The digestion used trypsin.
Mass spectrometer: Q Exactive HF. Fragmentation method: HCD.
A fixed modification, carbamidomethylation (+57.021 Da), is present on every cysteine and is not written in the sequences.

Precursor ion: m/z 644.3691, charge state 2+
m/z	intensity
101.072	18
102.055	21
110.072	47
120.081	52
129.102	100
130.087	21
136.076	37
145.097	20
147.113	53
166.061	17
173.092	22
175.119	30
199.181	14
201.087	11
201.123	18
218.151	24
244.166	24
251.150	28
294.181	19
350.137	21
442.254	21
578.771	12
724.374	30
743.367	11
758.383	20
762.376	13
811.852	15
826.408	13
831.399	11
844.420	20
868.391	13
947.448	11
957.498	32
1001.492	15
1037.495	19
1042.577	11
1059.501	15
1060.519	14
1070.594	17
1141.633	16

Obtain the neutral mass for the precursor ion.
1286.724 Da = 2 × (m/z − 1.00728).

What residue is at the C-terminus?
Lysine, K.

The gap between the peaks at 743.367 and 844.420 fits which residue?
A residue mass of 101.048, that of threonine (T), matches the observed gap of 101.053.

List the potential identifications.
RNTELETLLAK
Chance of being right: 0.99
Runners-up: none

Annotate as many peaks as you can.
102.06 imm E; 129.10 y1-H2O; 130.09 y1-NH3; 147.11 y1; 201.12 y2-NH3; 218.15 y2; 743.37 b6; 826.41 b7-H2O; 844.42 b7; 957.50 b8; 1070.59 b9; 1141.63 b10

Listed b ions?
b6, b7, b8, b9 and b10.